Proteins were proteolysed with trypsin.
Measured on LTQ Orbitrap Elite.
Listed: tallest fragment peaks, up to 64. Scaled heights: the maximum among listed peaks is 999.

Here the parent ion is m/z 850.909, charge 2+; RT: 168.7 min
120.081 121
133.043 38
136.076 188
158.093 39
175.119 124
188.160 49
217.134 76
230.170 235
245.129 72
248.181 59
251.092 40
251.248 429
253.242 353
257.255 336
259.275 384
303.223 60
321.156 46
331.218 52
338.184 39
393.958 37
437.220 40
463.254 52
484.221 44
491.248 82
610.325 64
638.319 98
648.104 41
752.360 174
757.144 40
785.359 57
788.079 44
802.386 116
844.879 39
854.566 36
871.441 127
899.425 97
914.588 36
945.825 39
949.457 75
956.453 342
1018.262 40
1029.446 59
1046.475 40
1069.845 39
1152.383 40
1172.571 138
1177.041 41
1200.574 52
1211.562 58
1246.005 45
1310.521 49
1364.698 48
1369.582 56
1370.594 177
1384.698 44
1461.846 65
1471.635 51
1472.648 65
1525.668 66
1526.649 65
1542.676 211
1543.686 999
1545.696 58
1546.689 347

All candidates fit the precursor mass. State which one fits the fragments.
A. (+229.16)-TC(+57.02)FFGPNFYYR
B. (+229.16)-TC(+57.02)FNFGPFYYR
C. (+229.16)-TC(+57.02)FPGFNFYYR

(B)
b and y ion matches: 7 for A, 12 for B and 7 for C.

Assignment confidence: 99%
Ions assigned: b6 956.453; tag ion 230.170; immonium Y 136.076; y10 1370.594; b4 752.360; a8 1172.571; y1 175.119; immonium F 120.081; y6 802.386; b3 638.319; b5 899.425; b2 491.248; y7 949.457; a3 610.325; a1 303.223; y6-NH3 785.359; a2 463.254; b8 1200.574; b1 331.218; y2-NH3 321.156; y3-NH3 484.221; y8-NH3 1046.475; y2 338.184; y1-NH3 158.093; immonium C(cam) 133.043